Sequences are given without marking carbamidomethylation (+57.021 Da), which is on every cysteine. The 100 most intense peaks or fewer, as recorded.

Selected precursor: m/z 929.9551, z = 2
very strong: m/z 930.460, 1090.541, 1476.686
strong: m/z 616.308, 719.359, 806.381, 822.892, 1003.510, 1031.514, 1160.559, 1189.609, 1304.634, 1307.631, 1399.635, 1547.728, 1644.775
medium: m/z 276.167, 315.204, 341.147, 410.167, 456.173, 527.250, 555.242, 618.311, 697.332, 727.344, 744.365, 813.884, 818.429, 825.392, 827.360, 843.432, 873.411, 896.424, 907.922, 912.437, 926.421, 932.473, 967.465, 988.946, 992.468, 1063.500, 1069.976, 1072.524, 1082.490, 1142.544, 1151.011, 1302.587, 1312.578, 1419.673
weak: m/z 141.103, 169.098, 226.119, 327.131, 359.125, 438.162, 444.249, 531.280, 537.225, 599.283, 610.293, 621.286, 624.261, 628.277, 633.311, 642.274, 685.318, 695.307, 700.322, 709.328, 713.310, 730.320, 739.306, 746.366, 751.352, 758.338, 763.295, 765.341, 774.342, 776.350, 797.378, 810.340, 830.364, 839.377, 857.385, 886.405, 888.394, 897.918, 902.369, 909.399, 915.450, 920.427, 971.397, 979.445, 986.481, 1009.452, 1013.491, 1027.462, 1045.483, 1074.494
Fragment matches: 315.204 -> y(3) +PAK, 444.249 -> y(4) +E, 531.280 -> y(5) +S, 618.311 -> y(6) +S, 719.359 -> y(7) +T, 818.429 -> y(8) +V, 932.473 -> y(9) +N, 1003.510 -> y(10) +A, 1090.541 -> y(11) +S, 1189.609 -> y(12) +V, 1304.634 -> y(13) +D, 1419.673 -> y(14) +D, 1476.686 -> y(15) +G, 1547.728 -> y(16) +A, 1644.775 -> y(17) +P, 822.892 -> y(17)(2+), 873.411 -> y(18)(2+) +T, 915.450 -> y(9)-17, 986.481 -> y(10)-17, 1072.524 -> y(11)-18, 813.884 -> y(17)-18(2+), 141.103 -> int PA-28, 169.098 -> int PA, 226.119 -> int PAG, 341.147 -> int PAGD, 456.173 -> int PAGDD, 555.242 -> int PAGDDV
Assignment: ITPAGDDVSANVTSSEPAK (confident, 99%)
PTMs: none | Mass error: +0.0 ppm | Share of listed intensity explained: 47% | Species: Toxoplasma gondii | Specificity: one end was not made by the enzyme | Residues whose order the peaks leave open: P17-K19

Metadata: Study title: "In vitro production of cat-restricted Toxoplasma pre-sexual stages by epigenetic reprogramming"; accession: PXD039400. Species listed for the study: Homo sapiens and Toxoplasma gondii RH. The study tests whether the transcription factors AP2XII-1 and AP2XI-2 repress merozoite genes in Toxoplasma tachyzoites. Human fibroblasts were infected with an RH strain in which both factors carry auxin-inducible degrons. The cells were treated with indole-3-acetic acid for 24, 32 or 48 h or mock-treated, and whole-proteome changes were measured in three biological replicates per condition. Recorded for this sample: strain: RH AP2XII-1 mAID / AP2XI-2 mAID; material: infected human foreskin fibroblast cells; genotype: AP2XII-1 and AP2XI-2 conditional double knockdown (auxin-inducible degron); treatment: indole-3-acetic acid (AP2 depletion); time: 48 h; medium: DMEM with 10% fetal bovine serum. Enzymatic digestion was performed using trypsin. The instrument used was Q Exactive HF.